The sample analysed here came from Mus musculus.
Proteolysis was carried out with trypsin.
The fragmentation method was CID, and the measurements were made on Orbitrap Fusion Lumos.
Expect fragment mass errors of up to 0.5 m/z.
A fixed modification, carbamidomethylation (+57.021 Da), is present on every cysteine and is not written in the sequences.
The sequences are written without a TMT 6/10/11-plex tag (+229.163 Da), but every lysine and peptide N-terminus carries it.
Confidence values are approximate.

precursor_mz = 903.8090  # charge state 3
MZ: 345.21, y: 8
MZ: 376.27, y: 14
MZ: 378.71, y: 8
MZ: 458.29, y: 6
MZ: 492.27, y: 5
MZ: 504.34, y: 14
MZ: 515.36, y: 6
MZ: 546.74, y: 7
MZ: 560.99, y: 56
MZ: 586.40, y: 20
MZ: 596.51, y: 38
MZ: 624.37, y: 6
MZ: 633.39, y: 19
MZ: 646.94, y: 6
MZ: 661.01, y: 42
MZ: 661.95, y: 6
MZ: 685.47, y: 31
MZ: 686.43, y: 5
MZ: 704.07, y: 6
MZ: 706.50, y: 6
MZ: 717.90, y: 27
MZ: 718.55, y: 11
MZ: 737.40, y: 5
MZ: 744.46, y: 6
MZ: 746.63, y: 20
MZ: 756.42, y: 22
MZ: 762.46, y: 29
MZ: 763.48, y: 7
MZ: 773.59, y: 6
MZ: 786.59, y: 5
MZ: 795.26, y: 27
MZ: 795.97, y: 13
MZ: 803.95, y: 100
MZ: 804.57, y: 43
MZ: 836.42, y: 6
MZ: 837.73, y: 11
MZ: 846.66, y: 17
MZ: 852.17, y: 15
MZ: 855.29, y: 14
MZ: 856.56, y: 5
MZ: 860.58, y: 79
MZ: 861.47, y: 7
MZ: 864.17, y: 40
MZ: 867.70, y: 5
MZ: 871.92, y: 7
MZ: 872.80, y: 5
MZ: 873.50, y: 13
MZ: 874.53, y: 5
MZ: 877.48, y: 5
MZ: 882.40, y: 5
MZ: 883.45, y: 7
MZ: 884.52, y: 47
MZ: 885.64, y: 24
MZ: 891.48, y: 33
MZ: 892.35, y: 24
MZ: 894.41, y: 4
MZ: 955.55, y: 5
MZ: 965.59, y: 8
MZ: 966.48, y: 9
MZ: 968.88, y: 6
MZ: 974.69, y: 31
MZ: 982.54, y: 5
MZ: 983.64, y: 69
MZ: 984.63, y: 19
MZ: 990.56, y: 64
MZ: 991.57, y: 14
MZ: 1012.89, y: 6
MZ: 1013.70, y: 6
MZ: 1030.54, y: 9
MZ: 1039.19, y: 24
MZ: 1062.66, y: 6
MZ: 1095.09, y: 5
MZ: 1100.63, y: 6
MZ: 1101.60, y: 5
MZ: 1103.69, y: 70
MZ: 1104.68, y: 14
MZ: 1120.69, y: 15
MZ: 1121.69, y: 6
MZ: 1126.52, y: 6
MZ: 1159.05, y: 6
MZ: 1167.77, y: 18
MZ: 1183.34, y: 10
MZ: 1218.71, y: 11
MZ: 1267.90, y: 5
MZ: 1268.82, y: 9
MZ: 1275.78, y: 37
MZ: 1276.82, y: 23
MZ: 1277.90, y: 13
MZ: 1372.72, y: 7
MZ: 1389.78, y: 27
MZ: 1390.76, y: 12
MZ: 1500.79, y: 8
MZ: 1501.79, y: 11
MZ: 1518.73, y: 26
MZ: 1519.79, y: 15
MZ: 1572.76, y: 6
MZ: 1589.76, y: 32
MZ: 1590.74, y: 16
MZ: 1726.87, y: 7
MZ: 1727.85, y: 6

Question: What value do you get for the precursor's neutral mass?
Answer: 2708.405 Da [(m/z − 1.00728) × 3].

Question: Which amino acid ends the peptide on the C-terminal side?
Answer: K (lysine).

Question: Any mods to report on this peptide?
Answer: No modifications to list.

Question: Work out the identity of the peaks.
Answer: 376.27 -> y1; 504.34 -> y2; 633.39 -> y3; 762.46 -> y4; 891.48 -> y5; 990.56 -> y6; 1103.69 -> y7; 1218.71 -> y8; 1275.78 -> y9; 1389.78 -> y10; 1518.73 -> y11; 1589.76 -> y12; 1726.87 -> y13; 864.17 -> y13(2+); 1062.66 -> y17(2+); 1126.52 -> y19(2+); 1183.34 -> y20(2+); 345.21 -> b1; 458.29 -> b2; 515.36 -> b3; 586.40 -> b4; 685.47 -> b5; 756.42 -> b6; 884.52 -> b7; 983.64 -> b8; 1120.69 -> b9; 560.99 -> b9(2+); 596.51 -> b10(2+); 661.01 -> b11(2+); 717.90 -> b12(2+); 746.63 -> b13(2+); 803.95 -> b14(2+); 860.58 -> b15(2+); 974.69 -> b17(2+); 1039.19 -> b18(2+); 1167.77 -> b20(2+); 744.46 -> y4-18; 873.50 -> y5-18; 1372.72 -> y10-17; 1500.79 -> y11-18; 1501.79 -> y11-17; 1572.76 -> y12-17; 737.40 -> b13-18(2+); 856.56 -> a7; 965.59 -> b8-18 or b17-18(2+); 966.48 -> b8-17 or b17-17(2+); 763.48 -> y4+i; 885.64 -> b7+i; 984.63 -> b8+i; 991.57 -> y6+i; 1104.68 -> y7+i; 1121.69 -> b9+i; 1276.82 -> y9+i; 1390.76 -> y10+i; 1519.79 -> y11+i; 1590.74 -> y12+i; 1727.85 -> y13+i

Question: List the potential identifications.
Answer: {"DLGAVAQVHAENGDIVEEEQK": "99%"}

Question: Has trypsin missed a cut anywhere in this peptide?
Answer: None.